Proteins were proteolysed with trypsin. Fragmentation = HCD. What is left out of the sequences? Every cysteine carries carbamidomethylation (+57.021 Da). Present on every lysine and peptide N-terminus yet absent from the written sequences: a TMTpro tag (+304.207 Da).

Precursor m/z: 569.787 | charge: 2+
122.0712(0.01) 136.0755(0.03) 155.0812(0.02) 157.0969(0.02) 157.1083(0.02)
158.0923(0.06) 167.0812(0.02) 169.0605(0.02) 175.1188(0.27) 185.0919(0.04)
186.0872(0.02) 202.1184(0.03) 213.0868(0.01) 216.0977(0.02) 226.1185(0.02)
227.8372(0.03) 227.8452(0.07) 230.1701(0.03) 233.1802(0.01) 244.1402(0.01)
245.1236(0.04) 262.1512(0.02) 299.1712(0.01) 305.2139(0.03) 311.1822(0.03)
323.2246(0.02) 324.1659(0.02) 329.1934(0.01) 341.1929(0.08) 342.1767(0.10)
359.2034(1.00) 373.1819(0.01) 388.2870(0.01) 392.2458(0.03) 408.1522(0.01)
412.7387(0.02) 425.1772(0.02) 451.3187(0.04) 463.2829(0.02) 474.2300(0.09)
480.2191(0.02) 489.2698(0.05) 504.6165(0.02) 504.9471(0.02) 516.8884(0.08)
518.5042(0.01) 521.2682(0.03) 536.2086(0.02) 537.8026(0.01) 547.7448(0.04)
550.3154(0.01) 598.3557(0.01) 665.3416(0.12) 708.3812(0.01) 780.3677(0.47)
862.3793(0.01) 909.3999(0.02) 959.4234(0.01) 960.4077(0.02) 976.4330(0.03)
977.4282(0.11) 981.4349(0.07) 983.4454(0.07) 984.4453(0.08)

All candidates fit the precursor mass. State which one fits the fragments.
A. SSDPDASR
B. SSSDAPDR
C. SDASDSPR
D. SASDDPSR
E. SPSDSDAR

SASDDPSR, listed as D. Matched b and y ions stand at 3 for A, 2 for B, 6 for C, 9 for D and 2 for E.

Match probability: 99%
Matched peaks:
mz,ion
157.0969,int PS-CO
157.1083,y1-H2O
158.0923,y1-NH3
167.0812,int PS-H2O
175.1188,y1
185.0919,int PS
213.0868,int DP
244.1402,y2-H2O
245.1236,y2-NH3
262.1512,y2
305.2139,intact tag
341.1929,y3-H2O
342.1767,y3-NH3
359.2034,y3
392.2458,b1
463.2829,b2
474.2300,y4
550.3154,b3
665.3416,b4
780.3677,b5